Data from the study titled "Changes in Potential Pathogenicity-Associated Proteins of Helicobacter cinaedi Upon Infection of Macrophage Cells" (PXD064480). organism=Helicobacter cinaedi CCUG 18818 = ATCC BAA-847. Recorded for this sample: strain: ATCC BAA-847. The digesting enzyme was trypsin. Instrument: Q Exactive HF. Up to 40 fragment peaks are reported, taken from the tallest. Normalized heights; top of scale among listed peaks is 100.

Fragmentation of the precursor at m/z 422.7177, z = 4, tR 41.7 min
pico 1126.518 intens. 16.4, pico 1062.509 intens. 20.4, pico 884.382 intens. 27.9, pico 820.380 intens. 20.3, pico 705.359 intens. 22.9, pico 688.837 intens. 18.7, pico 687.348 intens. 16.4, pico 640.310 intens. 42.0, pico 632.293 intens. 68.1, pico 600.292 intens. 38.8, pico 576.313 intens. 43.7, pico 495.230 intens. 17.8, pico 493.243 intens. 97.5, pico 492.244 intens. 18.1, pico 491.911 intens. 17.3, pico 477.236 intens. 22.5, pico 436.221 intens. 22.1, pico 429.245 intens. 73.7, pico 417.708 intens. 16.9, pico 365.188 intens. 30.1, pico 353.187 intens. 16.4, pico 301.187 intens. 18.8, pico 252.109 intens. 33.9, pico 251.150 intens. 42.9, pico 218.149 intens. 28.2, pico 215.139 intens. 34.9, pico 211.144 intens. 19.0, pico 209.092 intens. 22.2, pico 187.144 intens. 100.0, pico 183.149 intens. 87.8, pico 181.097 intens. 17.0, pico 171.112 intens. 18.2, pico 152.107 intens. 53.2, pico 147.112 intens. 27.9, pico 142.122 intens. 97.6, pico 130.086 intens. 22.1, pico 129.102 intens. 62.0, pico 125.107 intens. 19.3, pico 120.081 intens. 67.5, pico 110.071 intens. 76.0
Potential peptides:
1) LTPLHNKDEFGAM[+15.9949]AK, 99%
Mods: oxidation on M13
Calculated mass: 1686.8399 Da
Error: +1.0 ppm
Bond coverage: 11 of 14
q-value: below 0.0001
Observed mass: 1686.842 Da
Stretches of unproven order: L1-T2, N6-K7, D8-E9
Annotation:
* 147.112 = y1 +K
* 218.149 = y2 +A
* 365.188 = y3 +M[+15.9949]
* 436.221 = y4 +A
* 493.243 = y5 +G
* 640.310 = y6 +F
* 884.382 = y8 +DE
* 1126.518 = y10 +NK
* 632.293 = y11++ +H
* 688.837 = y12++ +L
* 491.911 = y13+++ +P
* 215.139 = b2 +LT
* 129.102 = y1-H2O
* 130.086 = y1-NH3
* 301.187 = y3-CH4SO
* 429.245 = y5-CH4SO
* 576.313 = y6-CH4SO
* 705.359 = y7-CH4SO
* 820.380 = y8-CH4SO
* 600.292 = y11-CH4SO++
* 187.144 = a2
* 183.149 = PL-CO internal
* 211.144 = PL internal
* 251.150 = LH internal
* 252.109 = HN internal
* 495.230 = HNKD internal
* 110.071 = H immonium
* 120.081 = F immonium
* 492.244 = y13+++ M+1